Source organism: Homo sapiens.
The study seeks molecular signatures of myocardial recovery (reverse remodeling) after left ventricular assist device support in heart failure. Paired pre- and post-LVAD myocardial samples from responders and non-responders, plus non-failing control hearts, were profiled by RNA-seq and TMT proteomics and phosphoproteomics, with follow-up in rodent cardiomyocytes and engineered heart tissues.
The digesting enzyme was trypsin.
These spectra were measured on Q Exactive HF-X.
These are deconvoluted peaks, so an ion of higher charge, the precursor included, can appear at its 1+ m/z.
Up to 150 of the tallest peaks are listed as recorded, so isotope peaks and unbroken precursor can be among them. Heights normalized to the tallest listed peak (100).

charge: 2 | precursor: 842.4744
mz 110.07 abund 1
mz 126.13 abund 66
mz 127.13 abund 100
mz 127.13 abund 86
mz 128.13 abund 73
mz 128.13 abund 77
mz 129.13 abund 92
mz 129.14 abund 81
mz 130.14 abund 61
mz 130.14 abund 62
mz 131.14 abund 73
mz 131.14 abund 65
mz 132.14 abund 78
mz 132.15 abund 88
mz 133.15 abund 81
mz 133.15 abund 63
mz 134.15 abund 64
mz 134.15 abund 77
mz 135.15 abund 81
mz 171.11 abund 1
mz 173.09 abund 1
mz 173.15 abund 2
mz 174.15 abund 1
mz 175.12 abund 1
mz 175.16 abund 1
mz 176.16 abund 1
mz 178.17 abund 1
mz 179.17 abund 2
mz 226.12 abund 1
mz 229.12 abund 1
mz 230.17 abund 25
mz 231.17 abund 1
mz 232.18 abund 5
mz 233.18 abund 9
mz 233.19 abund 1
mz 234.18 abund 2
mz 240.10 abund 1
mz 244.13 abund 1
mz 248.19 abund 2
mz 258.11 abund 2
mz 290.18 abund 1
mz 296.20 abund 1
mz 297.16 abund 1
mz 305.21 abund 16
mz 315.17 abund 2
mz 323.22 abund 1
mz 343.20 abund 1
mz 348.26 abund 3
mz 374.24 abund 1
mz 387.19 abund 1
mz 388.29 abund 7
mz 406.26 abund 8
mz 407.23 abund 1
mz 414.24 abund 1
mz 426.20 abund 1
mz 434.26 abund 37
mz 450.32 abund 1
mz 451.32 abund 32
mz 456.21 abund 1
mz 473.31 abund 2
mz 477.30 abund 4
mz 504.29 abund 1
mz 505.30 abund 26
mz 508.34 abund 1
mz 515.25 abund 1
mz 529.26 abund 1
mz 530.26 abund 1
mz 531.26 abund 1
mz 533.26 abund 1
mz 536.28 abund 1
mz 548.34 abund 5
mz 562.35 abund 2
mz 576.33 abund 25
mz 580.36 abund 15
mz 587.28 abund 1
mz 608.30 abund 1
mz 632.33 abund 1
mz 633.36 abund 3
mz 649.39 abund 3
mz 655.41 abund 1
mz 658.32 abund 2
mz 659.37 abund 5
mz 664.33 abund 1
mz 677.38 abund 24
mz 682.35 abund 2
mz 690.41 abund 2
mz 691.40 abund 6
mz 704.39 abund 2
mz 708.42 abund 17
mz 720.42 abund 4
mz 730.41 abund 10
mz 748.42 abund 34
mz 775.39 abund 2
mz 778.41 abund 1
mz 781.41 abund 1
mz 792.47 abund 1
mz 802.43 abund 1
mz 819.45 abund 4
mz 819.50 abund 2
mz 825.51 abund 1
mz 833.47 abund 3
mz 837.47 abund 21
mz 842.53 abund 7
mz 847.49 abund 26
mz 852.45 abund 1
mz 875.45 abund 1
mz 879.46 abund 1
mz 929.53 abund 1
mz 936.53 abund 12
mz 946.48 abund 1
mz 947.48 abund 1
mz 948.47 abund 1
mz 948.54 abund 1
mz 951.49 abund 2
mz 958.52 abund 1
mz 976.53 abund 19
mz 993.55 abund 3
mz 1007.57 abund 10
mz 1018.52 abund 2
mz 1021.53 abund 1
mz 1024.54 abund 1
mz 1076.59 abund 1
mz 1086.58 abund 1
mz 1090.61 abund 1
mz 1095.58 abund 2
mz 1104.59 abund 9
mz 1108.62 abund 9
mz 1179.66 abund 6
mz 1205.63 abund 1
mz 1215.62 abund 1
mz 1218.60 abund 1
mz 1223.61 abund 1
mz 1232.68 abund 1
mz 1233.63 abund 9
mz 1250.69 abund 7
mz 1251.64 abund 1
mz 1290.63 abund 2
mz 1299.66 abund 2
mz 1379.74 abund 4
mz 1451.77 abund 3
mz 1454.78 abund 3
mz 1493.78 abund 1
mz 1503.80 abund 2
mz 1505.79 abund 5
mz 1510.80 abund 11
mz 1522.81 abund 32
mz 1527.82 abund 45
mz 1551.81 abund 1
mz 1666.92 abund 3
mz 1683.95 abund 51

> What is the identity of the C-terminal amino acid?
Lysine [K].

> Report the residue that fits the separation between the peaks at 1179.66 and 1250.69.
Subtraction gives 71.03, which matches the residue mass of alanine (A) (71.04).

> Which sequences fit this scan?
{"(tmtpro)-EAATAVEQEK(tmtpro)": "99%"}

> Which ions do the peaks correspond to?
127.13 reporter
129.13 reporter
132.15 reporter
127.13 reporter
133.15 reporter
129.14 reporter
135.15 reporter
132.14 reporter
134.15 reporter
128.13 reporter
131.14 reporter
128.13 reporter
126.13 reporter
131.14 reporter
134.15 reporter
133.15 reporter
130.14 reporter
130.14 reporter
1683.95 p
434.26 b1
748.42 b5
451.32 y1
505.30 b2
847.49 b6
576.33 b3
677.38 b4
837.47 y4
976.53 b7
708.42 y3
305.21 cleaved tag
580.36 y2
936.53 y5
730.41 b5-H2O
1007.57 y6
1108.62 y7
1233.63 b9
1104.59 b8
406.26 a1
1250.69 y9
1179.66 y8
691.40 y3-NH3
548.34 a3
659.37 b4-H2O
720.42 a5
819.45 y4-H2O
477.30 a2
833.47 p-H2O 2+
649.39 a4
562.35 y2-H2O
819.50 a6
690.41 y3-H2O
315.17 int. AATA
258.11 int. EQ
1076.59 a8
1205.63 a9
240.10 int. EQ-H2O
958.52 b7-H2O
226.12 int. AAT-H2O
244.13 int. AAT
343.20 int. ATAV
173.09 int. AT
171.11 int. AV
1215.62 b9-H2O
504.29 y6 2+
1090.61 y7-H2O
1086.58 b8-H2O
1232.68 y9-H2O
229.12 int. VE

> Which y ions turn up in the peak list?
y1, y2, y3, y4, y5, y6, y7, y8 and y9.

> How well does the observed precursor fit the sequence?
We calculate m/z 842.4741, so the error is +0.4 ppm.

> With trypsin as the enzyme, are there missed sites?
None present.